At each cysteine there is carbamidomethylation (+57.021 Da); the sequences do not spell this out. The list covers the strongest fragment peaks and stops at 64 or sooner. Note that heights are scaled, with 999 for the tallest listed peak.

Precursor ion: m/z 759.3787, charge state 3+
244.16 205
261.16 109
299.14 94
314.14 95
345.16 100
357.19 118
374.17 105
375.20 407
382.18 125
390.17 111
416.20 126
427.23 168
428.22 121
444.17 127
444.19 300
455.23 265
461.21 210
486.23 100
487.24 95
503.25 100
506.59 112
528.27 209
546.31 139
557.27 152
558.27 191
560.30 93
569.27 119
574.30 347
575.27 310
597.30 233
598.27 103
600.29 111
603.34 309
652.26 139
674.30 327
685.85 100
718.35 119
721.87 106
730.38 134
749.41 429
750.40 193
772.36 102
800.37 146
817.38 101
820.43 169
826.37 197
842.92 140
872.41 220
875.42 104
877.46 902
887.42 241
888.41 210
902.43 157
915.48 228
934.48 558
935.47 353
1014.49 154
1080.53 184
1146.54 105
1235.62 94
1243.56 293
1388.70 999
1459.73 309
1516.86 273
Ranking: {"GANAFLN[Deamidated]GAAPGGSGVGGAFNLMPK": "probable, 90%"}
Mods: deamidation on N7
Theoretical neutral mass: 2275.1056 Da
Error: +3.8 ppm
Explained intensity: 52%
Backbone bonds with an ion: 12 of 24
Source protein: TonB-dependent receptor (CCNA_03023, A0A0H3CAJ6)
Measured neutral mass: 2275.114 Da
Order taken from the database: G1-A4, N7-A9, P11-G15, F20-L22, P24-K25
Peak labels: 244.16 is y2; 375.20 is y3; 749.41 is y6; 820.43 is y7; 877.46 is y8; 934.48 is y9; 1388.70 is y15; 1459.73 is y16; 730.38 is y16^2+; 314.14 is b4; 461.21 is b5; 574.30 is b6; 817.38 is b9; 888.41 is b10; 1243.56 is b15; 357.19 is y3-H2O; 685.85 is y15-H2O^2+; 721.87 is y16-NH3^2+; 842.92 is y19-H2O^2+; 444.19 is b5-NH3; 557.27 is b6-NH3; 800.37 is b9-NH3; 261.16 is FL internal; 390.17 is GAFN internal; 455.23 is PGGSGV internal

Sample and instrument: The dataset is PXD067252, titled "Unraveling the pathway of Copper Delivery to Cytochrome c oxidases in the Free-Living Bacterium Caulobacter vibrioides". Derived from Caulobacter vibrioides NA1000. Digestion of the proteins employed trypsin. Acquired on timsTOF Pro.